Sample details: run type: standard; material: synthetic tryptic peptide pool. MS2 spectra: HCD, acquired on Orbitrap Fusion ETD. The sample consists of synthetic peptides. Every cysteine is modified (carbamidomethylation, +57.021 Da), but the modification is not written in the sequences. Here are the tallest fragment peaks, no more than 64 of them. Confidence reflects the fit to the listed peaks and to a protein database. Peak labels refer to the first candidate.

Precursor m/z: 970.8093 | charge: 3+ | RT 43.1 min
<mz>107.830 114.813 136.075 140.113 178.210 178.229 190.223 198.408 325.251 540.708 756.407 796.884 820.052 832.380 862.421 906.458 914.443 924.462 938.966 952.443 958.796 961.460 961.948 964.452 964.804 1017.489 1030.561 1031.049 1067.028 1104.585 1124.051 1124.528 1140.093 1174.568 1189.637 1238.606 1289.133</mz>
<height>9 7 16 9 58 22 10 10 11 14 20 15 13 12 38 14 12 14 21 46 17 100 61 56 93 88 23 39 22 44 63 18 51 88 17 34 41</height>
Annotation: 796.884: y14^2, 924.462: y17^2 +ALA, 1017.489: y19^2 +GE, 1124.051: y21^2 +NV, 1174.568: y22^2 +T, 1238.606: y23^2 +Q, 1289.133: y24^2 +T, 1067.028: b21^2, 1124.528: y9-NH3, 964.804: precursor-H2O^3, 136.075: imm(Y)
Hits:
1) LGYTQTNVGEALAAVHGSEFSQTTICR	fairly confident
Modifications: only the fixed ones
Precursor mass error: +2.8 ppm
Explained intensity: 40%
Cleavages seen: 8 of 26
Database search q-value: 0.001
Stretches of unproven order: L1-Y3, N7-V8, G9-E10, A11-A13, A14-S21, Q22-R27